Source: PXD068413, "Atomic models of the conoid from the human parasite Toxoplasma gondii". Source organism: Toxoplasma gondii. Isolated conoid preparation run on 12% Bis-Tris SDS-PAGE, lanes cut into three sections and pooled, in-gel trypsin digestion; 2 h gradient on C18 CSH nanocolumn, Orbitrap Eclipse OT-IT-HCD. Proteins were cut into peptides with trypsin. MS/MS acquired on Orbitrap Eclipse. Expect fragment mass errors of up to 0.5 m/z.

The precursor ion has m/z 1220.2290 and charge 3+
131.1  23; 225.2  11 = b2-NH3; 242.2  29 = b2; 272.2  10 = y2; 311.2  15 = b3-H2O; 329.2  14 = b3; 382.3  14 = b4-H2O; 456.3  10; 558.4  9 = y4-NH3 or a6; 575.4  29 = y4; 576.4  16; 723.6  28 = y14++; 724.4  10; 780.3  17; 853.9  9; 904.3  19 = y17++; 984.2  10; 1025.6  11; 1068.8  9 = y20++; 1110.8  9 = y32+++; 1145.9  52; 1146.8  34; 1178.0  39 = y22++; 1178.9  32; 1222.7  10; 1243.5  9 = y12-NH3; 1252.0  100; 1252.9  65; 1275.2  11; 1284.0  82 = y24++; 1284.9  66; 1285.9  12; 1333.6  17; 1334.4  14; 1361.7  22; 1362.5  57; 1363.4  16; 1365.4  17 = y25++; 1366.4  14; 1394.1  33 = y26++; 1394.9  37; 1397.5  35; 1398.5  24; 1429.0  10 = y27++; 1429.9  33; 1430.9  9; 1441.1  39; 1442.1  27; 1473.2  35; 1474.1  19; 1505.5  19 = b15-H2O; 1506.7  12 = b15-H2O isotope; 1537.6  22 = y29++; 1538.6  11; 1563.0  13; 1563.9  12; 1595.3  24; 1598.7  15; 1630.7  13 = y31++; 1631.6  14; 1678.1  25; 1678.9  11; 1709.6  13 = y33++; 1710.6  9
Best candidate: LQSAADESAGYPDAM[+15.9949]SLETFIGQQEGGGAADRFPR 0.90
Formula: C155H236N44O57S | Monoisotopic mass: 3657.6642 Da | Error: +0.3 ppm | Bond coverage: 14 of 34 | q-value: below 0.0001 | Organism: Toxoplasma gondii | Observed mass: 3657.665 Da